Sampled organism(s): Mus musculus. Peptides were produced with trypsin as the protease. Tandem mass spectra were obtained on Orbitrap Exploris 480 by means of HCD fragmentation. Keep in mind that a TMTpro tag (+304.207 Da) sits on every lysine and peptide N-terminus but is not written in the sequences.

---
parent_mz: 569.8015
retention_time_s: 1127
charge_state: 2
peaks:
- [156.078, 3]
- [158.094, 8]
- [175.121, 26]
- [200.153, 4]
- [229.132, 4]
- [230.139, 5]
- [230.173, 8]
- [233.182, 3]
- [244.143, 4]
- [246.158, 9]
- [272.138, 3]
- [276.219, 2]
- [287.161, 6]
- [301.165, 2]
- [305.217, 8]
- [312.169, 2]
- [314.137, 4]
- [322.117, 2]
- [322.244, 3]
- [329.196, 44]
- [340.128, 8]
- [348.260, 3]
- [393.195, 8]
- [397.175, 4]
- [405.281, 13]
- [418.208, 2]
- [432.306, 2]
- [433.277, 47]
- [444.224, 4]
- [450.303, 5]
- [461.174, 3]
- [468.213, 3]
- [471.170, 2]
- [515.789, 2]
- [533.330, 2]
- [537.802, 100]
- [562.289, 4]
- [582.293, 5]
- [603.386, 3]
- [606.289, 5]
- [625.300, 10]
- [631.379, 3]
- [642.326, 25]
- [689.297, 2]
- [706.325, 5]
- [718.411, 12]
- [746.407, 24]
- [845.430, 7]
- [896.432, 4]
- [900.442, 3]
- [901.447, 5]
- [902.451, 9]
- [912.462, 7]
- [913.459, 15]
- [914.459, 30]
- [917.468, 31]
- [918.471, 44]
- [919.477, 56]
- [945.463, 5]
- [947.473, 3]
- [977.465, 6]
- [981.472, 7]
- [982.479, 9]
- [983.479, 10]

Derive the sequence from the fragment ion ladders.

Precursor record: m/z 569.8015 | charge 2+ | neutral mass 1137.588 Da.

The y ions, taken from the C-terminus, build up from water plus a proton (19.018):
y1 175.121: +156.103 = R
y2 246.158: +71.037 = A
y3 393.195: +147.037 = M(+15.99)
y? 706.325: +313.130 = residues not identified by this step
MH+ exceeds the last y ion by 432.27, corresponding to Q with the terminal +304.21

Starting from a proton (1.007), the b series reads from the N-terminus:
b1 433.277: +432.270 = Q with the terminal +304.21
b3 631.379: +198.102 = a gap (could be P + T, in either order)
b4 746.407: +115.028 = D
From the final b ion to the whole peptide (MH+ minus water): 374.18 = residues not identified by this step

Sequence with mass gaps: Q[gap 198.102]DM[Oxidation]AR.

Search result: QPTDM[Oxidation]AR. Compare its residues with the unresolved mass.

198.102 Da is PT, whose residues add up to 198.100.
Its calculated mass is 1137.577 Da, and the precursor gives 1137.588.

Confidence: 0.99
Fragment ions: [(158.094, "y1-17"), (175.121, "y1"), (229.132, "y2-17"), (246.158, "y2"), (305.217, "tag ion"), (314.137, "int. PTD"), (329.196, "y3-64"), (393.195, "y3"), (405.281, "a1"), (433.277, "b1"), (444.224, "y4-64"), (461.174, "int. PTDM[Oxidation]"), (537.802, "p-64^2"), (603.386, "a3"), (631.379, "b3"), (642.326, "y6-64"), (689.297, "y6-17"), (706.325, "y6"), (718.411, "a4"), (746.407, "b4")]